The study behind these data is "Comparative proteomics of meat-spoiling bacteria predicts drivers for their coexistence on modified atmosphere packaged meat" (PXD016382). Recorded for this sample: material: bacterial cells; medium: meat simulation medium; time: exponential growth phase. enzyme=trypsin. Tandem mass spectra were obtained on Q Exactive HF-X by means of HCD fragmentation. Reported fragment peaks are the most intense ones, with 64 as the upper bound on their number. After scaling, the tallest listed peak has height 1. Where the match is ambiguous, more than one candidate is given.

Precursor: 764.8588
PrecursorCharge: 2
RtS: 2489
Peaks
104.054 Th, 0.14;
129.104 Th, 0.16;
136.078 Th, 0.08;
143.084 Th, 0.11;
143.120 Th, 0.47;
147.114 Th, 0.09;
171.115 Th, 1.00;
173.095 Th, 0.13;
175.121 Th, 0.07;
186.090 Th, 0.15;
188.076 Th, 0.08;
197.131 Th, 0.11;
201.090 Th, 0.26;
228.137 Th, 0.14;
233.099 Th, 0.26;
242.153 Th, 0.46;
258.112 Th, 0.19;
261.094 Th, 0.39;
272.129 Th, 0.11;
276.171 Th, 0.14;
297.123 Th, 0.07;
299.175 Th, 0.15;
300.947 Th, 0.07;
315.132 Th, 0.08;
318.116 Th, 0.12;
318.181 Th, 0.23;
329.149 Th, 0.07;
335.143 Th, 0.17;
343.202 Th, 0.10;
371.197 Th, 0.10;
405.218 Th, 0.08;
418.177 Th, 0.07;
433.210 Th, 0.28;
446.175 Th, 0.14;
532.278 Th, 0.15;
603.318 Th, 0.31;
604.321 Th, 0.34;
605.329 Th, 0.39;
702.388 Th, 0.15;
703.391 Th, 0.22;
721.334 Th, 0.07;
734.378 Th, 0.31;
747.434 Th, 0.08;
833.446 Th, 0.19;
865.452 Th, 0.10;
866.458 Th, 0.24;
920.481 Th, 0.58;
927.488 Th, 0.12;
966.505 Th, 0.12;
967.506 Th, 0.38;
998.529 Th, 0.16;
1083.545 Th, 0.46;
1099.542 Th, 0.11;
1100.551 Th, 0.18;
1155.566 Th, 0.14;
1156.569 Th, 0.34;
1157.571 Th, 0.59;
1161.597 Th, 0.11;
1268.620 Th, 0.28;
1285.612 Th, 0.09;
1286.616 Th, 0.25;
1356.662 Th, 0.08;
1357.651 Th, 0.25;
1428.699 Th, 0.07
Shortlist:
  MEGQYSVESIETR: 99%
Modifications: none
Chemical formula: C63H101N17O25S
Calculated mass: 1527.6875 Da
Mass error: +10.1 ppm
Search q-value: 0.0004
Protein: Formamidopyrimidine-DNA glycosylase (mutM, A0A9Q3XUE7)
Protein positions: 76-88
Protein's organism: Leuconostoc gasicomitatum
Neutral mass: 1527.703 Da
Identified fragments: y1 = 175.12, y2 = 276.17, y3 = 405.22, y5 = 605.33, y6 = 734.38, y7 = 833.45, y8 = 920.48, y9 = 1083.55, y11 = 1268.62, b2 = 261.09, b3 = 318.12, b4 = 446.18, a2 = 233.10, EGQ-H2O internal = 297.12, EGQ internal = 315.13, immonium M = 104.05, immonium Y = 136.08